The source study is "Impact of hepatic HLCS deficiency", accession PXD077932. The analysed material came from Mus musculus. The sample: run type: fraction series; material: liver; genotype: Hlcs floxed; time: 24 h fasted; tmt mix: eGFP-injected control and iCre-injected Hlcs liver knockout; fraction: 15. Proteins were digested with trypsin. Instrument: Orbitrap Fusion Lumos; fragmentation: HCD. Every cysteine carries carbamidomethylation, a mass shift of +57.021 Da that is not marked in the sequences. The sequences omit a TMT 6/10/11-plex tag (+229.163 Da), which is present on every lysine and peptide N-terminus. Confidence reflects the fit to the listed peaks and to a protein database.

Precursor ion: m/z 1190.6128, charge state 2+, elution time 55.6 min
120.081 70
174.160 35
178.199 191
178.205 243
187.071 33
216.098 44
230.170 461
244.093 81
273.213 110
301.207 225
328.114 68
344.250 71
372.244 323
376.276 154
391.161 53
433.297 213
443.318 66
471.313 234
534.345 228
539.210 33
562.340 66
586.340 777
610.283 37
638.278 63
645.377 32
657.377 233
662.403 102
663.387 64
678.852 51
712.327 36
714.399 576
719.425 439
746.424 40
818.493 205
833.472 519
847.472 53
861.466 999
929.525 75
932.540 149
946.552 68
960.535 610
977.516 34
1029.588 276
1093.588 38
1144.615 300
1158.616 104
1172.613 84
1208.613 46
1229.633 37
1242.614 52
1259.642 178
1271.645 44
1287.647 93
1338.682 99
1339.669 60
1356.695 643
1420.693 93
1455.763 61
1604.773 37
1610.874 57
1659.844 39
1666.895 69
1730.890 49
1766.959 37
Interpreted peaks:
| m/z | ion |
|---|---|
| 376.276 | y(1) |
| 433.297 | y(2) |
| 534.345 | y(3) |
| 662.403 | y(4) |
| 719.425 | y(5) |
| 818.493 | y(6) |
| 946.552 | y(7) |
| 1093.588 | y(8) |
| 1208.613 | y(9) |
| 1420.693 | y(11) |
| 301.207 | b(1) |
| 372.244 | b(2) |
| 471.313 | b(3) |
| 586.340 | b(4) |
| 657.377 | b(5) |
| 714.399 | b(6) |
| 861.466 | b(7) |
| 960.535 | b(8) |
| 1172.613 | b(10) |
| 1287.647 | b(11) |
| 645.377 | y(4)-NH3 |
| 929.525 | y(7)-NH3 |
| 1029.588 | y(8)-CH4SO |
| 1356.695 | y(11)-CH4SO |
| 1455.763 | y(12)-CH4SO |
| 1659.844 | y(14)-CH4SO |
| 1730.890 | y(15)-CH4SO |
| 273.213 | a(1) |
| 344.250 | a(2) |
| 443.318 | a(3) |
| 833.472 | a(7) |
| 932.540 | a(8) |
| 1144.615 | a(10) |
| 1259.642 | a(11) |
| 1158.616 | p-CH4SO^2 |
| 187.071 | internal DA |
| 244.093 | internal DAG |
| 328.114 | internal PN(deam)D |
| 391.161 | internal DAGF |
| 120.081 | Imm-F |
| 230.170 | tag ion |
Peptide: AAVDAGFVPN(deam)DM(ox)QVGQTGK [0.98]
Formula: C97[13C]8H168N24[15N]2O34S; Mass error: -1.5 ppm; Backbone bonds with an ion: 17 of 18; Organism: Mus musculus; Precursor neutral mass: 2379.211 Da; Stretches of unproven order: P9-N10